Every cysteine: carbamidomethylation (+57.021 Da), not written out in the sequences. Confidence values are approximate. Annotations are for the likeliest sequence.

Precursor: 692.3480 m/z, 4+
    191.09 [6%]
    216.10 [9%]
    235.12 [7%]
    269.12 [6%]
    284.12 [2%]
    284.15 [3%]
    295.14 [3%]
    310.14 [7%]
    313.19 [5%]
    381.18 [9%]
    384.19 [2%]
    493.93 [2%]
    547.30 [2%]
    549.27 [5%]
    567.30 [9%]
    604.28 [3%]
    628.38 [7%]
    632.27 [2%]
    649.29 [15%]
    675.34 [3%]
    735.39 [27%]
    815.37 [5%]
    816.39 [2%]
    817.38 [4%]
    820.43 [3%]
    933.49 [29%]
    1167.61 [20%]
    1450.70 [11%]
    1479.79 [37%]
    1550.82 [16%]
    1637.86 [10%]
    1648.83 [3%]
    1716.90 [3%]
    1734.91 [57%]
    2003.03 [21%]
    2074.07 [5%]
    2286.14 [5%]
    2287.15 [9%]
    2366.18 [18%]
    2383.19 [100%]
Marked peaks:
- y(5), 567.30
- y(5)^2, 284.15
- y(7), 735.39
- y(9), 933.49
- y(11), 1167.61
- y(14), 1479.79
- y(14)^3, 493.93
- y(15), 1550.82
- y(16), 1637.86
- y(17), 1734.91
- y(20), 2003.03
- y(21), 2074.07
- y(23), 2286.14
- y(24), 2383.19
- b(2), 216.10
- b(4), 384.19
- y(17)-18, 1716.90
- y(24)-17, 2366.18
- b(3)-18, 295.14
- PH internal, 235.12
- PGN internal, 269.12
- PDA internal, 284.12
- PPD internal, 310.14
- PSK internal, 313.19
- APPD internal, 381.18
- PSKPH internal, 547.30
- PAPPDA internal, 549.27
- y(23) isotope, 2287.15
Candidate: NTPAPPDAPGNPSAPSKPHPTPAPHTGR (0.90)
Molecular formula: C120H184N38O38; Theoretical neutral mass: 2765.3634 Da; Mass error: -0.2 ppm; Explained intensity: 87%; Backbone bonds with an ion: 13 of 27; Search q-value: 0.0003; Protein: Transcriptional activatory protein BadR (badR, A0ABY3Z812); Protein positions: 155-182; Order not shown by the fragments: N1-T2, P3-A4, P6-D7, P9-N11, P15-K17, P18-H19, P20-T21, P22-A23, P24-R28

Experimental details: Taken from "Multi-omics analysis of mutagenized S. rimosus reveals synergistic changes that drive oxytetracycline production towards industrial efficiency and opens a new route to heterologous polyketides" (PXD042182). This sample is of Streptomyces rimosus subsp. rimosus origin. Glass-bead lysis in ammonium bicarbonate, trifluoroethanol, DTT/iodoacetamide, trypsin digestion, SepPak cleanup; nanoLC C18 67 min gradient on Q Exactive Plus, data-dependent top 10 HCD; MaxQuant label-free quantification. Protease: trypsin. Multiply charged fragments may be listed at their singly charged m/z, since the data were charge-deconvoluted.